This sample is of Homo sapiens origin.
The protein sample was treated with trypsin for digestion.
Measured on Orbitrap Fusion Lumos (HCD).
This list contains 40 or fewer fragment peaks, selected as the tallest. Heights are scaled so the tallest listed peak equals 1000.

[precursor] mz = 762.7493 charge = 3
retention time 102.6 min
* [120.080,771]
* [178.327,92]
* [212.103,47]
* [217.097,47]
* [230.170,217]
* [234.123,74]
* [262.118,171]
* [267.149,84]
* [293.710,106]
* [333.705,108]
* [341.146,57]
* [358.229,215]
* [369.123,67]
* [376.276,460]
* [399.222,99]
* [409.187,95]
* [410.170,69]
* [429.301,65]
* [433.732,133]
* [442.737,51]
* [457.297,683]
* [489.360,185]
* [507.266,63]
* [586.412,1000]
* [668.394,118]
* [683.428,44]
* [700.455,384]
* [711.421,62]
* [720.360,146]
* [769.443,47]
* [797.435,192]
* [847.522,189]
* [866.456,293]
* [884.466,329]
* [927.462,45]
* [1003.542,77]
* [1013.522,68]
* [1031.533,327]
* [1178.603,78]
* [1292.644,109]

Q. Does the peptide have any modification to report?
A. Yes, this peptide has a TMT 6/10/11-plex tag on the N-terminus and a TMT 6/10/11-plex tag on K15.

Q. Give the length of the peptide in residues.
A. It contains 15 residues.

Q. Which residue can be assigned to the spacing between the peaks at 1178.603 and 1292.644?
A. The interval measures 114.041 and matches asparagine (N), residue mass 114.043.

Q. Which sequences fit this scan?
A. (+229.16)-QVPNESFFNFFNPLK(+229.16)
Conf.: 99%

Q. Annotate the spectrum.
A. F immonium 120.080, internal PN 212.103, intact tag 230.170, internal FN-CO 234.123, internal FN 262.118, y(3)++ 293.710, internal PNE 341.146, b(1) 358.229, y(1) 376.276, internal FFN 409.187, a(2) 429.301, b(2) 457.297, y(2) 489.360, y(3) 586.412, b(4) 668.394, y(4)-NH3 683.428, y(4) 700.455, a(5) 769.443, b(5) 797.435, y(5) 847.522, b(6)-H2O 866.456, b(6) 884.466, a(7) 1003.542, b(7)-H2O 1013.522, b(7) 1031.533, b(8) 1178.603, b(9) 1292.644

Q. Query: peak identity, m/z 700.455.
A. Assignment for m/z 700.455: y(4), i.e. the last 4 residues (NPLK), charge 1+.